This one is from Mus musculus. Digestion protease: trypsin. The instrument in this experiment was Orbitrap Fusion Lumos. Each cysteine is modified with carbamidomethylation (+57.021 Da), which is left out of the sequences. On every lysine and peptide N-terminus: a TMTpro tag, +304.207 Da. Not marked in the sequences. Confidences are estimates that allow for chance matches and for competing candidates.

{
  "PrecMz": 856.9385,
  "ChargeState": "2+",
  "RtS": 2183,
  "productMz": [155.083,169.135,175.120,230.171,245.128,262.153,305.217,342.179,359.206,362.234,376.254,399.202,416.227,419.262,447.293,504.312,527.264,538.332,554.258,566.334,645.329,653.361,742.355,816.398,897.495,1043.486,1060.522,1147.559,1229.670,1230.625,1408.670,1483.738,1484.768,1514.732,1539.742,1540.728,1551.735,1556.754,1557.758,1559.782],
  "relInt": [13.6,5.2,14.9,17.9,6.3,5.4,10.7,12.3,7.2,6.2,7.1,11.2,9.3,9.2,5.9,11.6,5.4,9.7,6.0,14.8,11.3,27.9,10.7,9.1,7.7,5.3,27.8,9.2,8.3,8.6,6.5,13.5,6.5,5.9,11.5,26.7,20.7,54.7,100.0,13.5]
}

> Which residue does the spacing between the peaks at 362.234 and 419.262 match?
Taking the difference yields 57.028, in agreement with glycine (G), residue mass 57.021.

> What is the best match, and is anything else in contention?
GGFSPFGNTQGPSR
ID confidence: secure

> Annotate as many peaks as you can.
y1+ at 175.120, y2+ at 262.153, y3+ at 359.206, y4+ at 416.227, y6+ at 645.329, y8+ at 816.398, y10+ at 1060.522, y11+ at 1147.559, b1+ at 362.234, b2+ at 419.262, b3+ at 566.334, b4+ at 653.361, b6+ at 897.495, y2-NH3+ at 245.128, y3-NH3+ at 342.179, y4-NH3+ at 399.202, y5-NH3+ at 527.264, y7-NH3+ at 742.355, y10-NH3+ at 1043.486, a3+ at 538.332, tag ion at 305.217

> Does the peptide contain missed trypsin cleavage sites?
None were missed.

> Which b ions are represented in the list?
b1, b2, b3, b4 and b6.

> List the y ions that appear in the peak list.
y1, y2, y3, y4, y6, y8, y10 and y11.

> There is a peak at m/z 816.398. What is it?
At m/z 816.398: y8+, corresponding to the last 8 residues (GNTQGPSR), charge 1+.